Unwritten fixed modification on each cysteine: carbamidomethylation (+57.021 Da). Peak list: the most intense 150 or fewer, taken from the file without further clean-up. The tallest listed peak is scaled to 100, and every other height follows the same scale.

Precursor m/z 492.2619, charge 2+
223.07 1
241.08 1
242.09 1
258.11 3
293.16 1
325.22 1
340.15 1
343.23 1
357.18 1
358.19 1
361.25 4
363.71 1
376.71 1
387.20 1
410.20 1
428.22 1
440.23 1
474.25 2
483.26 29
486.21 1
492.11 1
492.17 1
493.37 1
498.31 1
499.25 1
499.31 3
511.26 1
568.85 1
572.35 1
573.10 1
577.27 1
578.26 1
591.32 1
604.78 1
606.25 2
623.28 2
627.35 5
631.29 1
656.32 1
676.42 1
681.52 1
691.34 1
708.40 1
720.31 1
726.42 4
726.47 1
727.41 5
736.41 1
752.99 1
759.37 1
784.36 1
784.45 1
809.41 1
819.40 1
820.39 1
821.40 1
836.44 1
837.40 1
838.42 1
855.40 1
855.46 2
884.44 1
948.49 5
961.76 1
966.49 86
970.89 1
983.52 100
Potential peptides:
* QEVEHK[hydroxyisobutyryl]K	moderate
Labelled peaks: {"983.52": "parent", "483.26": "parent-H2O++", "627.35": "y4", "726.42": "y5", "361.25": "y2", "258.11": "b2", "855.46": "y6", "606.25": "b5-NH3", "623.28": "b5", "498.31": "y3", "340.15": "b3-NH3", "837.40": "b6", "363.71": "y5++", "819.40": "b6-H2O", "486.21": "b4", "410.20": "b6-H2O++", "708.40": "y5-H2O", "241.08": "b2-NH3", "357.18": "b3", "820.39": "b6-NH3", "809.41": "a6", "838.42": "y6-NH3"}

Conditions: Sampled organism(s): Mus musculus. The sample was digested using trypsin. Data acquired on timsTOF Pro. Charge deconvolution was applied to those fragments whose charge was readable.